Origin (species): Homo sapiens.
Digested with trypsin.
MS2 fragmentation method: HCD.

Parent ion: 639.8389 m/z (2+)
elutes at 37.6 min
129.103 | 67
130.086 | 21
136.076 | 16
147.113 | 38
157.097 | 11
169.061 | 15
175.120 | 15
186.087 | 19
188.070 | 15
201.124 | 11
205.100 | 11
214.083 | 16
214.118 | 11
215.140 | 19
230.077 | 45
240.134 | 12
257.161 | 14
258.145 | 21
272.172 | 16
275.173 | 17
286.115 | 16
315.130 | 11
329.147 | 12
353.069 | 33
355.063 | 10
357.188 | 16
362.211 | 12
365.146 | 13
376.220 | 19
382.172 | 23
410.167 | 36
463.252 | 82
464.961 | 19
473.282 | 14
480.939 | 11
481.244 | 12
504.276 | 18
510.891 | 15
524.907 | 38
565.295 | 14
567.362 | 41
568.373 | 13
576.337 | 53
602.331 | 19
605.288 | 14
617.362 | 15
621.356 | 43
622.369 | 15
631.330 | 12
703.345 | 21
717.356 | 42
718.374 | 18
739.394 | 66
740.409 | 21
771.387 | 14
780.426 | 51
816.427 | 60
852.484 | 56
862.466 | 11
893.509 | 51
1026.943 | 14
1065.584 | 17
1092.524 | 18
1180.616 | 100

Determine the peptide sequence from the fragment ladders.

The precursor at m/z 639.8389, charge 2+, has a neutral mass of 1277.663 Da.

Take water plus a proton (19.018) as the start and read the y series from the C-terminus:
y1 147.113: +128.095 = K
y2 275.173: +128.060 = Q
y3 376.220: +101.047 = T
y4 463.252: +87.032 = S
y5 576.337: +113.085 = L/I
y6 739.394: +163.057 = Y
y7 852.484: +113.090 = L/I
Mass difference, last y ion to MH+: 426.19 = unidentified residues

In the b series, reading runs from the N-terminus and begins at a proton (1.007):
b? 214.083: +213.076 = unidentified residues
b? 703.345: +489.262 = unidentified residues
b? 816.427: +113.082 = L/I

Given the precursor mass, the b ion at 214.083 and the y ion at 852.484 break bonds that are 213.11 apart: a gap that may be G + R, or N + V (this step gives no order)

Partial sequence: [213.076][213.11]LYLSTQK. Mass does not tell L from I, so L stands for either.

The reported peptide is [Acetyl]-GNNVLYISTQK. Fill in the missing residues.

213.076 Da is [Acetyl]-GN, whose residues add up to 213.075.
213.11 Da is NV, whose residues add up to 213.111.
Peptide mass: 1277.662 Da (calculated).

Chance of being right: 99%
Matched peaks: {"y1-H2O": 129.103, "y1-NH3": 130.086, "imm(Y)": 136.076, "y1": 147.113, "a2": 186.087, "b2": 214.083, "y2-H2O": 257.161, "y2-NH3": 258.145, "y2": 275.173, "y3": 376.220, "b4-NH3": 410.167, "y4": 463.252, "y5": 576.337, "precursor-NH3^2": 631.330, "b6": 703.345, "y6": 739.394, "b7": 816.427, "y7": 852.484}